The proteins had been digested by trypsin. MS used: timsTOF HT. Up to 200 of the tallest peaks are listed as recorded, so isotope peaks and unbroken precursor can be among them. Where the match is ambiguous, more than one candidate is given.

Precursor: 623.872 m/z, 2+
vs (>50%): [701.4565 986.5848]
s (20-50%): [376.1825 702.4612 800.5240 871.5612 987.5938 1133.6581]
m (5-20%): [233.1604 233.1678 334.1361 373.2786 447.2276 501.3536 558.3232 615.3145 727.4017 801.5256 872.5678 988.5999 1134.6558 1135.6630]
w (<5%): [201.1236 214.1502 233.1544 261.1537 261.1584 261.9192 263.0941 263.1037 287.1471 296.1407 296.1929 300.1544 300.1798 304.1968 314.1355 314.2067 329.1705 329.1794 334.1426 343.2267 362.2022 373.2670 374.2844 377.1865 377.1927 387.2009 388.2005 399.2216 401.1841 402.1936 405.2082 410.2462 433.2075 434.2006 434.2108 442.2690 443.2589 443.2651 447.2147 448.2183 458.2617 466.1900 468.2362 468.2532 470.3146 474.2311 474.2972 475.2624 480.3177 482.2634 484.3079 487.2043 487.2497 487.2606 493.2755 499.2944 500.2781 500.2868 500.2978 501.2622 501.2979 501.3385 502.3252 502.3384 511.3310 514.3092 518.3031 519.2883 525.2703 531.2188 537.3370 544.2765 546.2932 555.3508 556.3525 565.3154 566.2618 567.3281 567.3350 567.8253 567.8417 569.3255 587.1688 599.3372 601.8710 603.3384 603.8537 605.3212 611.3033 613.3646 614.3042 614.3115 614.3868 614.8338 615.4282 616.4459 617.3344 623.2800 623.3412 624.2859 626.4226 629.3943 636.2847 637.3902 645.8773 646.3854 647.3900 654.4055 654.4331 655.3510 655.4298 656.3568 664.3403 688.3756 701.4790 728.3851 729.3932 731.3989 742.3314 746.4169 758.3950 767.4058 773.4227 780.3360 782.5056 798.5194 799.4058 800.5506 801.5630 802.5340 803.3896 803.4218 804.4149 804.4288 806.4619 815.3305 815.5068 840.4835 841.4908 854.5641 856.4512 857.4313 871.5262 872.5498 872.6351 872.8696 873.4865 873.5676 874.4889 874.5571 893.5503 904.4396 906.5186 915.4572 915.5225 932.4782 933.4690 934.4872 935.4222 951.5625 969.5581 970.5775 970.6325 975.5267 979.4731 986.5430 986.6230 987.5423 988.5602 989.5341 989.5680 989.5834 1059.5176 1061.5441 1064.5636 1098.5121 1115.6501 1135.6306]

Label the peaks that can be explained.
y3 +ILK (373.2786) | y4 +Q (501.3385) | y6 +SL (701.4565) | y7 +V (800.5240) | y8 +A (871.5612) | y9 +D (986.5848) | y10 +F (1133.6581) | y10 2+ (567.3350) | b2 +IF (261.1584) | b3 +D (376.1825) | b4 +A (447.2276) | b5 +V (546.2932) | b7 +SL (746.4169) | b9 +QI (987.5423) | y4-NH3 (484.3079) | y7-H2O (782.5056) | y10-H2O (1115.6501) | y10-H2O 2+ (558.3232) | b6-H2O (615.3145) | b7-H2O (728.3851) | b8-H2O (856.4512) | b8-NH3 (857.4313) | b9-H2O (969.5581) | a2 (233.1678) | int. SL (201.1236) | int. FD (263.1037) | int. SLQ (329.1794) | int. FDA (334.1426) | int. FDAV (433.2075) | int. SLQI (442.2690) | y3 isotope (374.2844) | b3 isotope (377.1865) | int. FDAV isotope (434.2108) | y4 isotope (502.3384) | y10 2+ isotope (567.8417) | y6 isotope (702.4612) | y7 isotope (801.5256) | y7 2nd isotope (802.5340) | y8 isotope (872.5678) | y9 isotope (987.5938) | y9 2nd isotope (988.5999) | y10 isotope (1134.6558) | y10 2nd isotope (1135.6630)

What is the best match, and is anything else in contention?
IFDAVSLQILK
Certainty: 99%
Runners-up: none in contention

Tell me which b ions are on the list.
b2, b3, b4, b5, b7 and b9.

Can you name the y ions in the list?
y3, y4, y6, y7, y8, y9 and y10.